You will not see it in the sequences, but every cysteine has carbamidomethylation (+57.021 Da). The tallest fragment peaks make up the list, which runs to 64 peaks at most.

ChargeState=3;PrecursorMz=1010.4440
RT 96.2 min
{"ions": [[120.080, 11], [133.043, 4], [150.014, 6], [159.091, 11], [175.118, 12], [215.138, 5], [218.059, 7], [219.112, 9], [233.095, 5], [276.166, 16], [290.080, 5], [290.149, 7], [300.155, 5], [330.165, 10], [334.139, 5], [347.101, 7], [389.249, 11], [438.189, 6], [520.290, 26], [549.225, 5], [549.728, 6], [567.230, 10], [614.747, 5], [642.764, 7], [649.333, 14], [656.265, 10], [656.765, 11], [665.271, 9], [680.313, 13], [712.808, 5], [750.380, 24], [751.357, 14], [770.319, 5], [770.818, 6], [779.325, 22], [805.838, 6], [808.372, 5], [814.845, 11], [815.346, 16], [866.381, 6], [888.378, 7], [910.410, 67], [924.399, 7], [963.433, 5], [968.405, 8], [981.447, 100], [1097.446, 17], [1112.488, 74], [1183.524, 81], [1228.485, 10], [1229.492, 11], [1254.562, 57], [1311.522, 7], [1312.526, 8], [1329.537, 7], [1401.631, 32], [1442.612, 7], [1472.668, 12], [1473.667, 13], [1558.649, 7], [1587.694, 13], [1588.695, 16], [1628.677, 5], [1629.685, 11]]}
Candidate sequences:
1) WNHELAGCEMTLDAFAAMACTEMLTR, almost certain
PTMs: only the fixed ones
Molecular formula: C127H197N35O41S5
Error: +3.0 ppm
Share of listed intensity explained: 95%
Backbone bonds with an ion: 23 of 25
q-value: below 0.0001
Taxon: Homo sapiens
Residues whose order the peaks leave open: W1-H3
Annotation: y1 at 175.118 | y2 at 276.166 | y3 at 389.249 | y4 at 520.290 | y5 at 649.333 | y6 at 750.380 | y7 at 910.410 | y8 at 981.447 | y9 at 1112.488 | y10 at 1183.524 | y11 at 1254.562 | y12 at 1401.631 | y13 at 1472.668 | y14 at 1587.694 | b3 at 438.189 | b4 at 567.230 | b5 at 680.313 | b6 at 751.357 | b7 at 808.372 | b8 at 968.405 | b9 at 1097.446 | b9²⁺ at 549.225 | b10 at 1228.485 | b10²⁺ at 614.747 | b11 at 1329.537 | b11²⁺ at 665.271 | b12 at 1442.612 | b13²⁺ at 779.325 | b14 at 1628.677 | b14²⁺ at 814.845 | b15²⁺ at 888.378 | y8-H2O at 963.433 | b11-H2O at 1311.522 | b11-H2O²⁺ at 656.265 | b12-H2O²⁺ at 712.808 | b13-H2O²⁺ at 770.319 | b13-NH3²⁺ at 770.818 | b14-H2O²⁺ at 805.838 | int. TL at 215.138 | int. GC at 218.059 | int. AF at 219.112 | int. MT at 233.095 | int. CE at 290.080 | int. AFA at 290.149 | int. LDA at 300.155 | int. TLD at 330.165 | int. DAF at 334.139 | int. GCE at 347.101 | immonium F at 120.080 | immonium C(cam) at 133.043 | immonium W at 159.091 | b9²⁺+i at 549.728 | b11-H2O²⁺+i at 656.765 | b14²⁺+i at 815.346 | b10+i at 1229.492 | b11-H2O+i at 1312.526 | y13+i at 1473.667 | y14+i at 1588.695

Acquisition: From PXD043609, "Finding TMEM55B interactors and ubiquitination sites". The sample under study is from Homo sapiens. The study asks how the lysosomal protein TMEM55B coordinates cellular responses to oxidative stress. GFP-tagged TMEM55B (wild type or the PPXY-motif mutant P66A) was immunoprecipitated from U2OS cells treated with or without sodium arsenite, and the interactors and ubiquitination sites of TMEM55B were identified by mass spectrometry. Sample details: strain: U2OS; material: cells; genotype: overexpression of TMEM55B-GFP; extract: GFP immunoprecipitation, gel bands. For digestion, trypsin was used. Instrument used: Orbitrap Fusion Lumos. Fragmentation used: HCD.